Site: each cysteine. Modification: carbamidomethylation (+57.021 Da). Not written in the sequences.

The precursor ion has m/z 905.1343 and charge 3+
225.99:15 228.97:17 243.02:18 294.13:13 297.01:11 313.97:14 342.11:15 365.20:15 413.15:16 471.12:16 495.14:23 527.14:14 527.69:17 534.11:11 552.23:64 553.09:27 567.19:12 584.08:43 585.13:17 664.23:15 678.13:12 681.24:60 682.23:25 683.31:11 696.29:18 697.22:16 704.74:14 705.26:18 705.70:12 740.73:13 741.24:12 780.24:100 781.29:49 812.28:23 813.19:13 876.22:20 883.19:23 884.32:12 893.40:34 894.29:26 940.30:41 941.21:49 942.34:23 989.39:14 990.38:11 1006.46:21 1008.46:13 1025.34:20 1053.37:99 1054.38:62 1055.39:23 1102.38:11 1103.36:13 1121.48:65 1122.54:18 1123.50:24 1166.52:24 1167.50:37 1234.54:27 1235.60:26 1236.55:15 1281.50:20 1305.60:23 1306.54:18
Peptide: M[Oxidation]EGHLLDAGLINQALDLIVEGGGSFK [very strong]
Mods: oxidation on M1
Molecular formula: C119H193N31O39S
Theoretical neutral mass: 2712.3793 Da
Intensity explained: 68%
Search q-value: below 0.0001
Marked peaks: {"780.24": "y8", "1053.37": "b10", "1121.48": "y11", "552.23": "y6", "1054.38": "b10 isotope", "681.24": "y7", "781.29": "y8 isotope", "584.08": "b5", "940.30": "b9", "1167.50": "b23++", "893.40": "y9", "1234.54": "y12", "553.09": "y6 isotope", "1235.60": "y12 isotope", "682.23": "y7 isotope", "1166.52": "b11", "812.28": "b7", "1305.60": "y13", "495.14": "y5", "883.19": "b8", "1006.46": "y10", "1306.54": "y13 isotope", "705.26": "b13++", "1122.54": "y11 isotope", "585.13": "b5 isotope", "471.12": "b4 or b9++", "664.23": "y7-NH3", "527.14": "b10++", "989.39": "y10-NH3", "294.13": "y2", "740.73": "b14++", "813.19": "b7 isotope", "884.32": "b8 isotope", "990.38": "y10-NH3 isotope"}

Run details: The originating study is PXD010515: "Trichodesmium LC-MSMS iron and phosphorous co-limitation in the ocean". The biological material was derived from Trichodesmium erythraeum IMS101. Conditions of this sample: strain: IMS101. Proteins were digested with trypsin. Instrument of acquisition: Orbitrap Fusion. Fragment tolerance: 0.5 m/z.